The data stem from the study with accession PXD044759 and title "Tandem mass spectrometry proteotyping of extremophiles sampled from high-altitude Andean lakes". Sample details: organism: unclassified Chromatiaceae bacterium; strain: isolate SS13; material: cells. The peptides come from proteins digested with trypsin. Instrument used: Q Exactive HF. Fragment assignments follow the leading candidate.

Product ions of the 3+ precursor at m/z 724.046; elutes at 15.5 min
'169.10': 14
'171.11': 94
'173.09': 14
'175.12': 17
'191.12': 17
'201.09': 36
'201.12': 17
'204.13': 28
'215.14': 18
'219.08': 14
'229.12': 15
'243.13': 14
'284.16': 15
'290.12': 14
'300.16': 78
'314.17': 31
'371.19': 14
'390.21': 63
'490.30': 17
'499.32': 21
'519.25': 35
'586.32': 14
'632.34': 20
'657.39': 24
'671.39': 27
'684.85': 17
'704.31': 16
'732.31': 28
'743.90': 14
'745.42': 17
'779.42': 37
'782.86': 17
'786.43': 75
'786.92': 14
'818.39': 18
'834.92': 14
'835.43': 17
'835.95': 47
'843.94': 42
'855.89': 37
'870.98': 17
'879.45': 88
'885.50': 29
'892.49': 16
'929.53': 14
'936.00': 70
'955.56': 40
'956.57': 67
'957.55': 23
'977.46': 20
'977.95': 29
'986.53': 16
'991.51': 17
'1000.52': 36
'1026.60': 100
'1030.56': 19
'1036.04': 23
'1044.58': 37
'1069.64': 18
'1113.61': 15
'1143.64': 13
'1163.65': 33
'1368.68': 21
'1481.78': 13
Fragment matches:
| m/z | ion |
|---|---|
| 204.13 | y2 +GK |
| 390.21 | y3 +W |
| 519.25 | y4 +E |
| 632.34 | y5 +L |
| 745.42 | y6 +L |
| 929.53 | y8 +AL |
| 1026.60 | y9 +P |
| 1163.65 | y10 +H |
| 743.90 | y13(2+) +EGH |
| 779.42 | y14(2+) +A |
| 843.94 | y15(2+) +E |
| 879.45 | y16(2+) +A |
| 936.00 | y17(2+) +L |
| 1000.52 | y18(2+) +E |
| 1036.04 | y19(2+) +A |
| 171.11 | b2 +VA |
| 300.16 | b3 +E |
| 834.92 | y15-H2O(2+) |
| 835.43 | y15-NH3(2+) |
| 991.51 | y18-H2O(2+) |
| 169.10 | internal-PA |
| 173.09 | internal-AE-CO |
| 201.09 | internal-AE |
| 215.14 | internal-EL-CO |
| 243.13 | internal-EL |
| 314.17 | internal-AEL |
Top candidate: VAELAEAEGHHPALLLEWGK, probability 0.99
Formula: C99H152N26O29
Bond coverage: 15 of 19
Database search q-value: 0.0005
Measured neutral mass: 2169.116 Da
Residues whose order the peaks leave open: E8-H10, A13-L14, G19-K20